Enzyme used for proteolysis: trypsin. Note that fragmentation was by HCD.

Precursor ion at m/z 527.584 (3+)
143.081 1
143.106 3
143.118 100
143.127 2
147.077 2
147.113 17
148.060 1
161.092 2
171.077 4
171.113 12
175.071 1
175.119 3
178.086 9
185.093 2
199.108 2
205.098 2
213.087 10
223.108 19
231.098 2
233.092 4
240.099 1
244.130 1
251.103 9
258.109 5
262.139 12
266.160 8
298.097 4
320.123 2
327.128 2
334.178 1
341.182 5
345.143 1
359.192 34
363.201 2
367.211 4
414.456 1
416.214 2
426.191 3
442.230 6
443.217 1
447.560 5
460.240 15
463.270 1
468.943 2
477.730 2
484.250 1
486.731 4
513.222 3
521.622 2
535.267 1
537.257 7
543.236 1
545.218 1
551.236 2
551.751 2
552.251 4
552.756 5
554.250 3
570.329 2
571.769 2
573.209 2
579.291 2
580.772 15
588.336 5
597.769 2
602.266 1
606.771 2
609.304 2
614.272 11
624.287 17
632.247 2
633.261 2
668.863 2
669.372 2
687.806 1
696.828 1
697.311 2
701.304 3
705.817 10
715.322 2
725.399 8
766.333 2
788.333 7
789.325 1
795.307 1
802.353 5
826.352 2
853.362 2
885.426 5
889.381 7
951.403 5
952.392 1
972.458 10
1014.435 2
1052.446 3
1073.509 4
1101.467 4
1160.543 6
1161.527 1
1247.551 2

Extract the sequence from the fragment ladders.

Precursor m/z 527.584 at 3+ works out to 1579.730 Da neutral mass.

y ladder (C-terminus first), start = water + proton (19.018):
y1 147.113: +128.095 = K
y2 262.139: +115.026 = D
y3 359.192: +97.053 = P
y4 460.240: +101.048 = T
y5 588.336: +128.096 = K
y6 725.399: +137.063 = H
y7 885.426: +160.027 = C(+57.02)
y8 972.458: +87.032 = S
y9 1073.509: +101.051 = T
y10 1160.543: +87.034 = S
Whole peptide (MH+) minus the last y ion: 420.19 = an open gap

b series | from N-terminus | start H+ (1.007):
b2 171.113: +170.106 = a gap consistent with A + V, or G + L/I
b3 334.178: +163.065 = Y

b 334.178 plus y 1160.543 differs from the neutral mass plus two protons by 87.02 = S

From these steps alone: {170.106}YSSTSC[Carbamidomethyl]HKTPDK.

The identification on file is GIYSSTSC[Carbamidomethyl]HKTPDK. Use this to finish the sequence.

GI weighs 170.106, for the gap of 170.106.
Total: 1579.730 Da calculated, 1579.730 Da from the precursor.

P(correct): 99%
Annotated peaks:
143.118 a2
147.077 int(SS-CO)
147.113 y1
171.113 b2
175.071 int(SS)
185.093 int(PD-CO)
199.108 int(TP)
213.087 int(PD)
223.108 int(YS-CO)
233.092 int(YS-H2O)
244.130 y2-H2O
251.103 int(YS)
262.139 y2
266.160 int(HK)
298.097 int(C[Carbamidomethyl]H)
334.178 b3
341.182 y3-H2O
359.192 y3
363.201 y6++
367.211 int(HKT)
426.191 int(C[Carbamidomethyl]HK)
442.230 y4-H2O
443.217 y7++
460.240 y4
477.730 y8-H2O++
486.731 y8++
513.222 int(SC[Carbamidomethyl]HK)
537.257 y9++
552.251 b10-H2O++
552.756 b10-H2O++ isotope
570.329 y5-H2O
571.769 y10-H2O++
580.772 y10++
588.336 y5
624.287 y11++
697.311 y12-NH3++
705.817 y12++
725.399 y6
885.426 y7
972.458 y8
1073.509 y9
1160.543 y10